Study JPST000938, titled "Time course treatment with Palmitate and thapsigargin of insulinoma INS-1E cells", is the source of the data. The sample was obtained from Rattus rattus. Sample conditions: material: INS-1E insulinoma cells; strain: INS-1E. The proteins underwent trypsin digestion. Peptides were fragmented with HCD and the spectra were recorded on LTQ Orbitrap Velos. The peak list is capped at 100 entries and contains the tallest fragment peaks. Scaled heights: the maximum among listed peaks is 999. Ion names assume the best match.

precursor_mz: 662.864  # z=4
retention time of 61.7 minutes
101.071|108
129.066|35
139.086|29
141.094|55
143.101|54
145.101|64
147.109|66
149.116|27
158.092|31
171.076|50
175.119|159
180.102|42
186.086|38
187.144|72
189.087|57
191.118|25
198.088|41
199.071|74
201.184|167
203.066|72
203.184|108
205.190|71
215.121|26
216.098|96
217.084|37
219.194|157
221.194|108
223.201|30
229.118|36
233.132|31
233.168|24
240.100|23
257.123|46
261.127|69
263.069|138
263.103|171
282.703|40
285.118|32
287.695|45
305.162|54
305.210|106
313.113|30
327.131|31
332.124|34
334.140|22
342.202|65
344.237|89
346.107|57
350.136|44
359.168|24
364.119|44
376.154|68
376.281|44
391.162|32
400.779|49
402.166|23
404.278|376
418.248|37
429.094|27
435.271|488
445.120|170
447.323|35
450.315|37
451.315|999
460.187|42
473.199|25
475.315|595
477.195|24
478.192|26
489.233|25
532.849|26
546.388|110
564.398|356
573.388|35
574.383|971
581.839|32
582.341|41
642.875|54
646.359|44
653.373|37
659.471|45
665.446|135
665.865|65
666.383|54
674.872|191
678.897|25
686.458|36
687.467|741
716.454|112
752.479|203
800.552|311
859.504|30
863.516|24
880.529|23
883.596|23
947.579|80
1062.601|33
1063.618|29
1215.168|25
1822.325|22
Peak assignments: 451.315 -> y1, 564.398 -> y2, 282.703 -> y2^2, 665.446 -> y3, 752.479 -> y4, 880.529 -> y5, 404.278 -> b1, 475.315 -> b2, 574.383 -> b3, 687.467 -> b4, 800.552 -> b5, 947.579 -> b6, 1062.601 -> b7, 863.516 -> y5-NH3, 883.596 -> b6-CH4SO, 376.281 -> a1, 447.323 -> a2, 546.388 -> a3, 659.471 -> a4, 129.066 -> int GA, 158.092 -> int QG-CO, 171.076 -> int ST-H2O, 186.086 -> int QG, 189.087 -> int ST, 198.088 -> int SQ-H2O, 199.071 -> int DT-H2O, 203.066 -> int DS, 216.098 -> int SQ, 217.084 -> int DT, 233.132 -> int LM(ox)-CO, 257.123 -> int QGA, 261.127 -> int LM(ox), 263.069 -> int M(ox)D, 263.103 -> int FD, 332.124 -> int FDS-H2O, 334.140 -> int AFD, 346.107 -> int M(ox)DT-H2O, 350.136 -> int FDS, 364.119 -> int M(ox)DT, 376.154 -> int LM(ox)D, 391.162 -> int GAFD, 402.166 -> int DTQG, 477.195 -> int LM(ox)DT, 478.192 -> int FDSQ, 489.233 -> int LLM(ox)D, 101.071 -> imm(Q), 305.210 -> cleaved tag, 1063.618 -> b7 13C
Proposed peptide: (itraq8)-VAVLLM(ox)DTQGAFDSQSTIK(itraq8)
Conf.: 0.99
Chemical formula: C102[13C]14H194N28[15N]2O37S; Explained intensity: 66%; Backbone bonds with an ion: 12 of 18; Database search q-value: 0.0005; Stretches of unproven order: T8-S14